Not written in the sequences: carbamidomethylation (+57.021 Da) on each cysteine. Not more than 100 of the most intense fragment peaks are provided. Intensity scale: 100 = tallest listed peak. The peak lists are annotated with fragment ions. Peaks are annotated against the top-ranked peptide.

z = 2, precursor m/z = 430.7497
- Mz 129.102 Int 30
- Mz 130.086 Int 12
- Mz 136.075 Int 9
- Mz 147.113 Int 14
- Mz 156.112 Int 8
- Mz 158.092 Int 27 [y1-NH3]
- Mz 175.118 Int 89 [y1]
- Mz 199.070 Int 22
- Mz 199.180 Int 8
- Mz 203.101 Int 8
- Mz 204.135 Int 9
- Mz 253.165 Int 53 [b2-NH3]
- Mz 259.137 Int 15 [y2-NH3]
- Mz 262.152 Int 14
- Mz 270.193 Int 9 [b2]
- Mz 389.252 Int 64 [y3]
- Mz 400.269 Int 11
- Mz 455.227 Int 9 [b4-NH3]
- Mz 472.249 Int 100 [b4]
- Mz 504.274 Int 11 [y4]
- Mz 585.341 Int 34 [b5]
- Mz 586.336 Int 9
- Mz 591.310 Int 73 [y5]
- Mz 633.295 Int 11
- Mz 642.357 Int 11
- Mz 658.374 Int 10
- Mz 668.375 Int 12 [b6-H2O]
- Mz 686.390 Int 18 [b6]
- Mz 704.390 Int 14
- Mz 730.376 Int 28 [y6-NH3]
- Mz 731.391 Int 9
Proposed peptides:
* LRSDLTR (near certain, 99%)
PTMs: none; Chemical formula: C35H65N13O12; Calculated monoisotopic mass: 859.4876 Da; Error: -3.2 ppm; Intensity explained: 72%; Measured neutral mass: 859.485 Da

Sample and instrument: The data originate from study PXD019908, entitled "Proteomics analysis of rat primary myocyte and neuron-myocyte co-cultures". Derived from Rattus norvegicus. The study asks how sympathetic neurons affect cardiomyocyte network dynamics and conduction, using neonatal rat cardiomyocyte monocultures and sympathetic stellate neuron–cardiomyocyte co-cultures. Label-free proteomics compared co-cultures with myocyte monocultures. Only the co-culture runs are in this set. The protease used was trypsin. Analysis was carried out on Q Exactive.